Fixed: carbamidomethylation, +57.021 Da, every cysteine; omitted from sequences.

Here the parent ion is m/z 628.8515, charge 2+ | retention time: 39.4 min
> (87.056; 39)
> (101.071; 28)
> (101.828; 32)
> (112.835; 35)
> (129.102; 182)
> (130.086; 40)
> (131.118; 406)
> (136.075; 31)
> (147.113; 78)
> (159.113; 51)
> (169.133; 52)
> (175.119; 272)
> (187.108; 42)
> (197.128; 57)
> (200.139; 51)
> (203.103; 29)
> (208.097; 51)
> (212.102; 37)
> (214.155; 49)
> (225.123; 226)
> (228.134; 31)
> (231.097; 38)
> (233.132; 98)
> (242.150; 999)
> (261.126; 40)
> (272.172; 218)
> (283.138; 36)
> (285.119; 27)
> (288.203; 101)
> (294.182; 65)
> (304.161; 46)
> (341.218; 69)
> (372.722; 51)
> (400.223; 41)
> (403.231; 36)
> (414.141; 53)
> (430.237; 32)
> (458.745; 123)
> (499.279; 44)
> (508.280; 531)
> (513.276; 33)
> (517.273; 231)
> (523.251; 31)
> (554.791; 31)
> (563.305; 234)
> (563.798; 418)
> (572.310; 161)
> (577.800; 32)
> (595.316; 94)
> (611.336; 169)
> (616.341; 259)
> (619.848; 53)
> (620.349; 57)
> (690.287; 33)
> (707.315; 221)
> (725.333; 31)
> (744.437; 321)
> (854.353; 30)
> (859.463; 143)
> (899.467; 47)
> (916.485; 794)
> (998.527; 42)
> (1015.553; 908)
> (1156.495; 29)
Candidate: LQVGDKVNVER
Confidence: 99%
Modifications: none
Formula: C53H93N17O18
Calculated mass: 1255.6884 Da
Error: -0.0 ppm
Backbone bonds with an ion: 10 of 10
Protein: Riboflavin synthase (ribE, D8DYZ3)
Residues: 74-84
Neutral mass: 1255.688 Da
Stretches of unproven order: none
Fragment ions: 87.056: immonium N; 101.071: immonium Q; 175.119: y1; 200.139: internal QV-CO; 214.155: a2; 225.123: b2-NH3; 228.134: internal QV; 242.150: b2; 304.161: y2; 341.218: b3; 372.722: y6 2+; 403.231: y3; 430.237: y7 2+; 458.745: y8 2+; 499.279: y9-H2O 2+; 508.280: y9 2+; 517.273: y4; 563.305: y10-H2O 2+; 563.798: y10-NH3 2+; 572.310: y10 2+; 616.341: y5; 619.848: prec-H2O 2+; 620.349: prec-H2O 2+ isotope; 744.437: y6; 859.463: y7; 899.467: y8-NH3; 916.485: y8; 998.527: y9-NH3; 1015.553: y9

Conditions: The material is from Segatella baroniae B14. The sample: strain: B14; material: cells; medium: M2-B. The protease here was trypsin. Recorded with HCD fragmentation (instrument: Q Exactive HF).